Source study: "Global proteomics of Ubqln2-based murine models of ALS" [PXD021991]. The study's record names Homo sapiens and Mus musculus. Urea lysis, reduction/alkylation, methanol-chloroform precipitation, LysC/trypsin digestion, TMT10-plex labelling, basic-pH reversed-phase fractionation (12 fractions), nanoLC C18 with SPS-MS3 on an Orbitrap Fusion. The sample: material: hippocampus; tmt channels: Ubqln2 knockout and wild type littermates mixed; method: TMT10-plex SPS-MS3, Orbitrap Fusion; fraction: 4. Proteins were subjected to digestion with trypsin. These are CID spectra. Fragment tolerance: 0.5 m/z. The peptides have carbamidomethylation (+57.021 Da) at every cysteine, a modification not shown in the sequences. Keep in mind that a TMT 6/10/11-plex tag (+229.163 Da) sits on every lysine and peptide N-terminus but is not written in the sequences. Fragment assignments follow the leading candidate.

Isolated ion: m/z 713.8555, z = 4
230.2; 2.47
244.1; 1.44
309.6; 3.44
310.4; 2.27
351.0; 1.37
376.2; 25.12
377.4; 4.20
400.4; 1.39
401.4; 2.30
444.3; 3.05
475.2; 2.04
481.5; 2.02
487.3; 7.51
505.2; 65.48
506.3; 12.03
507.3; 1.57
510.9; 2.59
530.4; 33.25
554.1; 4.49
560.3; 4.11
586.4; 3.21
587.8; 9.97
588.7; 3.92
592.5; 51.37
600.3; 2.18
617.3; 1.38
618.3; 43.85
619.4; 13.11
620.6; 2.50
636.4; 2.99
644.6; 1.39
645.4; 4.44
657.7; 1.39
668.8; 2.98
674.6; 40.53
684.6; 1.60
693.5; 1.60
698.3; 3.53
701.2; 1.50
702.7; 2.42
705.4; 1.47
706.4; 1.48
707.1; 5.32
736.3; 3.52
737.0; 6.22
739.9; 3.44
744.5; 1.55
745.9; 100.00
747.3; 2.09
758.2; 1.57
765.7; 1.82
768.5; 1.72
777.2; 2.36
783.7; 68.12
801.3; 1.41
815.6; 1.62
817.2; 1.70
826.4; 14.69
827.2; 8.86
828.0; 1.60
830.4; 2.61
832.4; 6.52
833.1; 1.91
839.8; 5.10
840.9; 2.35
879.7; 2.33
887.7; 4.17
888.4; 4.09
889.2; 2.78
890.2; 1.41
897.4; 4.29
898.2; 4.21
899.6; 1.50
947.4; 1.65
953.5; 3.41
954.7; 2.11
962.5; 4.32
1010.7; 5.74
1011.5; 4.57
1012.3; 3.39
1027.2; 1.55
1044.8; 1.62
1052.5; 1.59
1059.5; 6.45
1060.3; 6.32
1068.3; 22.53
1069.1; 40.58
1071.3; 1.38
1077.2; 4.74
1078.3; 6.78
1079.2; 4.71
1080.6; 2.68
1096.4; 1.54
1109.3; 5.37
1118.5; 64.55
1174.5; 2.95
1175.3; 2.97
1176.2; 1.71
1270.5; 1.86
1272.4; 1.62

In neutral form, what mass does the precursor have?
2851.393 Da [(m/z − 1.00728) × 4].

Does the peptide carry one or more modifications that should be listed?
None to report.

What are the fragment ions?
376.2 = y1 +K, 505.2 = y2 +E, 618.3 = y3 +L, 832.4 = y5 +DV, 839.8 = y12++, 897.4 = y13++ +D, 1059.5 = b8, 530.4 = b8++, 587.8 = b9++ +D, 830.4 = b13++, 592.5 = b14+++ +D, 953.5 = b15++ +M, 674.6 = b16+++ +D, 1068.3 = b17++ +D, 745.9 = b18+++ +V, 783.7 = b19+++ +L, 826.4 = b20+++ +E, 600.3 = y3-H2O, 377.4 = y1 M+1, 506.3 = y2 M+1, 619.4 = y3 M+1

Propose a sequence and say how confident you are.
RESVVSGDDRAEEDMDDVLEK - 99%

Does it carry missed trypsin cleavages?
2 found, after R1 and R10.

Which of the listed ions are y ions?
y1, y2, y3, y5, y12 and y13.